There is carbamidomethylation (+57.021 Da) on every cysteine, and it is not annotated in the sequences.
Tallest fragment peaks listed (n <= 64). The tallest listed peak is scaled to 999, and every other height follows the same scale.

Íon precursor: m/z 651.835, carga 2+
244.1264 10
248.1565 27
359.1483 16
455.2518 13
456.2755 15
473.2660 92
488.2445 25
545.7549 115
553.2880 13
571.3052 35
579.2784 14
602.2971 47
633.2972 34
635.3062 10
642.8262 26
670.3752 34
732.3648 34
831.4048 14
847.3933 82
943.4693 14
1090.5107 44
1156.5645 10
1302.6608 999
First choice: VLDKDVCPQTK (firm, 99%)
Mods: only the fixed ones
Formula: C55H95N15O19S
Calculated monoisotopic mass: 1301.6649 Da
Share of listed intensity explained: 95%
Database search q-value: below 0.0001
Measured neutral mass: 1301.655 Da
Stretches of unproven order: P8-Q9
Fragment assignments: {"248.1565": "y2", "455.2518": "y4-H2O", "456.2755": "b4", "473.2660": "y4", "488.2445": "y8++", "545.7549": "y9++", "553.2880": "b5-H2O", "571.3052": "b5", "602.2971": "y10++", "633.2972": "y5", "642.8262": "p-H2O++", "670.3752": "b6", "732.3648": "y6", "847.3933": "y7", "1090.5107": "y9", "1156.5645": "b10", "1302.6608": "p"}

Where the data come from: Protease for the digest: trypsin.